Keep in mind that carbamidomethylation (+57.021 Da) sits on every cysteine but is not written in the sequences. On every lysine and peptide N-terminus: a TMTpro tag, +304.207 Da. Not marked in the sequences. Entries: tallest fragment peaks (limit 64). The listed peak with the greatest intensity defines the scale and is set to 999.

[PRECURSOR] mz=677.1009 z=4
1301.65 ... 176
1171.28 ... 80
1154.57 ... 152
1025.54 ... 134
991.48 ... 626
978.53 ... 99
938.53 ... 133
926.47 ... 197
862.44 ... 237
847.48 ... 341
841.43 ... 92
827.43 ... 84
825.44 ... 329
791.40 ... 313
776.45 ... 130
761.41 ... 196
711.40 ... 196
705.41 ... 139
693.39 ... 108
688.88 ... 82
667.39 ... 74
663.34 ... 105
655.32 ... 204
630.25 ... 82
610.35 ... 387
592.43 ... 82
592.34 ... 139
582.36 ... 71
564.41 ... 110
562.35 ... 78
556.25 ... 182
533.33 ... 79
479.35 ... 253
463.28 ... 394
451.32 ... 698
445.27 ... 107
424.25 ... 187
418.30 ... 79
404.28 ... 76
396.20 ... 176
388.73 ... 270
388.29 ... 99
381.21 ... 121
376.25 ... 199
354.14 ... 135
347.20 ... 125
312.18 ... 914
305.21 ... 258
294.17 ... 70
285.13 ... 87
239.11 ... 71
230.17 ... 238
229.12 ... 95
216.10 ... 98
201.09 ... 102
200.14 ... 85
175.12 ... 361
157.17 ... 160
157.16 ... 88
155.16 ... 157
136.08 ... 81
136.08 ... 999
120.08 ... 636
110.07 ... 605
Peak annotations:
H immonium	110.07
F immonium	120.08
y1	175.12
internal TN	216.10
internal ID	229.12
internal TH	239.11
internal HF	285.13
y2-H2O	294.17
intact tag	305.21
y2	312.18
internal DTH	354.14
b1	376.25
b2-H2O	445.27
b2	463.28
y4	556.25
a3	582.36
b3-H2O	592.34
b3	610.35
y5	655.32
b4-H2O	693.39
b4	711.40
b5	825.44
y8	926.47
b6	938.53
y9	1025.54
y10	1154.57
y11	1301.65
Top hit: ASFTNIIDTHFEVTGLVEDHR
Confidence: 99%
Modifications: only the fixed ones | Molecular formula: C114[13C]7H186N30[15N]2O38 | Monoisotopic mass: 2704.3781 Da | Mass error: -1.3 ppm | Share of listed intensity explained: 48% | Bonds covered: 14 of 20 | Organism: Homo sapiens | Residues the ladder does not order: I7-H10, T14-L16, E18-D19

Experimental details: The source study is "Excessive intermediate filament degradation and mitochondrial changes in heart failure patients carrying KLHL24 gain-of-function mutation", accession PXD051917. Sampled organism(s): Homo sapiens. The digesting enzyme was trypsin. Recorded with HCD fragmentation (instrument: Orbitrap Exploris 480).